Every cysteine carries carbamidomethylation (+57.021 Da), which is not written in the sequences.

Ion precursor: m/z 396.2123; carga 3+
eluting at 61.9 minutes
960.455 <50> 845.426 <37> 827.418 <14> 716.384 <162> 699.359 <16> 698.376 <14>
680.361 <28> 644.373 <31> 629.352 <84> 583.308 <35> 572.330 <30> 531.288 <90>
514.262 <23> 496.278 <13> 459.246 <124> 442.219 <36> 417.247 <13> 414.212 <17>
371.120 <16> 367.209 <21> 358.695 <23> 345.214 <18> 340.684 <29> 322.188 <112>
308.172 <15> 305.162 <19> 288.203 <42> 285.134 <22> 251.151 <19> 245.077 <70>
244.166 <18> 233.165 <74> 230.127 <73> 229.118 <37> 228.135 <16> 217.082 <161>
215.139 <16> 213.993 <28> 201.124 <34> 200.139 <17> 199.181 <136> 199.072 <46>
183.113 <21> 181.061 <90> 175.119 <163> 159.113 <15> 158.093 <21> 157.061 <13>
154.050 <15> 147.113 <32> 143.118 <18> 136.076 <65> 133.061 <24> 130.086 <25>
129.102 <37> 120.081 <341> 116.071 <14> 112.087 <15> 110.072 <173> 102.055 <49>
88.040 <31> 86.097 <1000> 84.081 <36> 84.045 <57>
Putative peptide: IIDESGLHFR
Assignment confidence: about even, 50%
Lower-ranked matches: LIDESGLHFR, about even, 50%
These differ only by I and L, which have the same mass.
Observed mass: 1185.615 Da
What each peak is for the leading candidate: 84.045 (imm(E-H2O)) | 86.097 (imm(L/I)) | 88.040 (imm(D)) | 102.055 (imm(E)) | 110.072 (imm(H)) | 112.087 (imm(R-NH3)) | 120.081 (imm(F)) | 158.093 (y1-NH3) | 175.119 (y1) | 199.072 (internal ES-H2O) | 199.181 (a2) | 201.124 (internal ID-CO) | 217.082 (internal ES) | 229.118 (internal ID) | 230.127 (y3^2+) | 245.077 (internal DE) | 251.151 (internal LH) | 285.134 (internal HF) | 305.162 (y2-NH3) | 308.172 (internal GLH) | 322.188 (y2) | 358.695 (y6^2+) | 414.212 (y7-H2O^2+) | 442.219 (y3-NH3) | 459.246 (y3) | 572.330 (y4) | 629.352 (y5) | 698.376 (y6-H2O) | 699.359 (y6-NH3) | 716.384 (y6) | 827.418 (y7-H2O) | 845.426 (y7) | 960.455 (y8)

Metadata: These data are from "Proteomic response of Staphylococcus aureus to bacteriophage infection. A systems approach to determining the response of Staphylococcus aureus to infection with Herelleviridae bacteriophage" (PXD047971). The sample under study is from Staphylococcus aureus. The sample: strain: SA191REV (sequence type 239); material: cells; medium: LB. Peptides were produced with trypsin as the protease. Source instrument: Q Exactive HF.